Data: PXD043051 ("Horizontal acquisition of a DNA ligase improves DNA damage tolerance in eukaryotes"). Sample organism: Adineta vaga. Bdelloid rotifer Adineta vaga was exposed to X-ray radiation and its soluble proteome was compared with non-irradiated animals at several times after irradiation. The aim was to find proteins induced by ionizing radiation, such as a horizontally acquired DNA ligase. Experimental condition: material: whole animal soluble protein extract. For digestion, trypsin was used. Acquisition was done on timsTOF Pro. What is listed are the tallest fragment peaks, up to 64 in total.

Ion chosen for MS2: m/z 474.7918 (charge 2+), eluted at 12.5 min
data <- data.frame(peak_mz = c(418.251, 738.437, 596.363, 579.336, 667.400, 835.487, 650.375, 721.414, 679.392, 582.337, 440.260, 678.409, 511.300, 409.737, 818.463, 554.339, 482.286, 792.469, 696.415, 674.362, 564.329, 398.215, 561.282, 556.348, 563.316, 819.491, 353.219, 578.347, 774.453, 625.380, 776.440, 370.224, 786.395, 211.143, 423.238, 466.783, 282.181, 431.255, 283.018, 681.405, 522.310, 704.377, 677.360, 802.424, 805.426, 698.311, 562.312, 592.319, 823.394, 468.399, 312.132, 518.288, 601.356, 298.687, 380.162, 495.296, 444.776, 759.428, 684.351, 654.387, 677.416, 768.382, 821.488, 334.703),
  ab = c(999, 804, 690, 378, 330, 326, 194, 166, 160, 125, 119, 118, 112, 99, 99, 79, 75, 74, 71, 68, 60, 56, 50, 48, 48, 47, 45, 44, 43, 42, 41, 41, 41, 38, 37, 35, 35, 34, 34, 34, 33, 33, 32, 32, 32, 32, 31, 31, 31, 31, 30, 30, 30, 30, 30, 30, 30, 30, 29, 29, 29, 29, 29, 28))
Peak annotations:
b2 211.143
b3 282.181
y5 2+ 298.687
b4 353.219
y8-NH3 2+ 409.737
y8 2+ 418.251
y4-NH3 482.286
internal PAAPAR 564.329
y5-NH3 579.336
y5 596.363
y6-NH3 650.375
y6 667.400
b7 677.416
y7-NH3 721.414
y7 738.437
b8 774.453
y8-NH3 818.463
y8 835.487
What it could be:
1. LPAAPARPR | 99%
Modifications: none; Calculated mass: 947.5665 Da; Precursor error: +2.7 ppm; Matched intensity: 67%; Cleavages seen: 6 of 8; Residues the ladder does not order: P5-R7